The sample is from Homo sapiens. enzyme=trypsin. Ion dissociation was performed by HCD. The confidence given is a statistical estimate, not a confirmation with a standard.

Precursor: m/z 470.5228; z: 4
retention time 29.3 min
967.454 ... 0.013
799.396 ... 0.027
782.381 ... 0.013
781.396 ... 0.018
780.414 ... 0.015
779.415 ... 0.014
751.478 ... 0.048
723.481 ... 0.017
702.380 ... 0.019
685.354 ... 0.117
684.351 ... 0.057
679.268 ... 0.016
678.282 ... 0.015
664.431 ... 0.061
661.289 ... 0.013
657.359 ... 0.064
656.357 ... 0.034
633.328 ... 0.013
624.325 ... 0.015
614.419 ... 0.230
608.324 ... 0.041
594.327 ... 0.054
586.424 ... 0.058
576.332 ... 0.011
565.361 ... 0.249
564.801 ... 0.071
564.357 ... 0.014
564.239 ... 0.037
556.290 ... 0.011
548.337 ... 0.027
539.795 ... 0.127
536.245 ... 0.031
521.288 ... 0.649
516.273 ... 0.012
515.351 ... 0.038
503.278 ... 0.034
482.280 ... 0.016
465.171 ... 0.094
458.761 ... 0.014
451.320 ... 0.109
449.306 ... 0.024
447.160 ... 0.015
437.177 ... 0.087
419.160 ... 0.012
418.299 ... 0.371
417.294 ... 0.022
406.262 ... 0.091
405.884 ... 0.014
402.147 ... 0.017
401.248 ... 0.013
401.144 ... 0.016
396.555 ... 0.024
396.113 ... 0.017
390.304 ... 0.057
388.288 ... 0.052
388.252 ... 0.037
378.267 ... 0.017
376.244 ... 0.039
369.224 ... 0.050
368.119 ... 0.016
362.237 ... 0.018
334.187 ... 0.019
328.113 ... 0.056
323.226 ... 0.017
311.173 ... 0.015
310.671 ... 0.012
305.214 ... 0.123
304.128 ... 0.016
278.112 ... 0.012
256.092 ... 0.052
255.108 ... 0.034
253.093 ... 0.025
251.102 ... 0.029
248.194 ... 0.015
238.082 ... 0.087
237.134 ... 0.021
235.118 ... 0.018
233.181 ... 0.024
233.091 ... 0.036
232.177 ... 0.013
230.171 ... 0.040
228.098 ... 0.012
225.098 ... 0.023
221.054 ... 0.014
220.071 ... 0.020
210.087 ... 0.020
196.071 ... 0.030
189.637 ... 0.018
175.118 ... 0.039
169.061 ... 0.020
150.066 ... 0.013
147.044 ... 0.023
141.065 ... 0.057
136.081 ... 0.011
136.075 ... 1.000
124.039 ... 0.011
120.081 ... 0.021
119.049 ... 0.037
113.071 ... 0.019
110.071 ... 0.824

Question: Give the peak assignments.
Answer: 451.320 -> y_1 +K(+304.21), 565.361 -> y_2 +N, 664.431 -> y_3 +V, 401.248 -> y_4(2+) +H, 458.761 -> y_5(2+) +D, 516.273 -> y_6(2+) +N(+0.98), 564.801 -> y_7(2+) +P, 633.328 -> y_8(2+) +H, 418.299 -> b_1 +(+304.21)-I, 515.351 -> b_2 +P, 614.419 -> b_3 +V, 751.478 -> b_4 +H, 376.244 -> b_4(2+), 482.280 -> b_6(2+) +PN(+0.98), 539.795 -> b_7(2+) +D, 608.324 -> b_8(2+) +H, 405.884 -> b_8(3+), 548.337 -> y_2-NH3, 556.290 -> y_7-NH3(2+), 624.325 -> y_8-H2O(2+), 390.304 -> a_1, 586.424 -> a_3, 723.481 -> a_4, 328.113 -> internal-PN(+0.98)D, 334.187 -> internal-PVH, 368.119 -> internal-N(+0.98)DH, 465.171 -> internal-HPN(+0.98)D, 564.239 -> internal-PN(+0.98)DHV, 661.289 -> internal-PVHPN(+0.98)D, 678.282 -> internal-PN(+0.98)DHVN, 110.071 -> immonium H, 305.214 -> cleaved tag

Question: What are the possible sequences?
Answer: (+304.21)-IPVHPN(+0.98)DHVNK(+304.21)
Est. probability: 0.98
Runners-up: n/a